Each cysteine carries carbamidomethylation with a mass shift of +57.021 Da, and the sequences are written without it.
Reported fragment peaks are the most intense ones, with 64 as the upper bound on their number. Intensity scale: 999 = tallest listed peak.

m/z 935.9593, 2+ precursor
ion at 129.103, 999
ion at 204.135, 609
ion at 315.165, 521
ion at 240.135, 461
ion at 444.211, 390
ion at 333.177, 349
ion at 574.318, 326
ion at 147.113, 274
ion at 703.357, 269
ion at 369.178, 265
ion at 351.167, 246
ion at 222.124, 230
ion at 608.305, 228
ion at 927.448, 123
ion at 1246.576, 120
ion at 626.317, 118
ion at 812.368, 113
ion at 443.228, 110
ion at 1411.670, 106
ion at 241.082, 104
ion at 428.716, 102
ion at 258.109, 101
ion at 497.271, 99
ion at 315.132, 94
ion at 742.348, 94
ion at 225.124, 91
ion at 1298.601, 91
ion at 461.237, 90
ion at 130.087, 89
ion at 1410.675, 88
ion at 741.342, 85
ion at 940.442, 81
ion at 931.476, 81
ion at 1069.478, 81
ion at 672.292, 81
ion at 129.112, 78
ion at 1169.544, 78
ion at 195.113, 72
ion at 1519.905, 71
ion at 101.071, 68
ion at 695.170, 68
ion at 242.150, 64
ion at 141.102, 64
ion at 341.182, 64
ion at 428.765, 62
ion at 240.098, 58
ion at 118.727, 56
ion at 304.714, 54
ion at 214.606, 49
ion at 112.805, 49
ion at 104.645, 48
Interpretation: [Gln->pyro-Glu]-QKEKEDAQEVELQEGK
Estimated probability: 99%
Monoisotopic mass: 1869.8956 Da; Explained intensity: 81%; Stretches of unproven order: Q1-K2, A7-Q8
Peak assignments:
y1: 147.113
y2: 204.135
y3: 333.177
y4: 461.237
y5: 574.318
y6: 703.357
y8: 931.476
b2: 240.135
b3: 369.178
b4: 497.271
b5: 626.317
b6: 741.342
b8: 940.442
b9: 1069.478
b12: 1410.675
y1-H2O: 129.103
y1-NH3: 130.087
y3-H2O: 315.165
y4-H2O: 443.228
y4-NH3: 444.211
b2-H2O: 222.124
b3-H2O: 351.167
b5-H2O: 608.305
a3: 341.182
p-NH3 2+: 927.448
int. QE-H2O: 240.098
int. LQ: 242.150
int. QE: 258.109
int. DAQ: 315.132
imm Q: 101.071
b12 13C: 1411.670

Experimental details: organism=Homo sapiens. Sample details: strain: HCT116; material: cultured cells; extract: cytoplasmic fraction; treatment: untreated; method: shotgun LC-MS/MS, Q Exactive. Digestion enzyme: trypsin. Precursor fragmentation: HCD.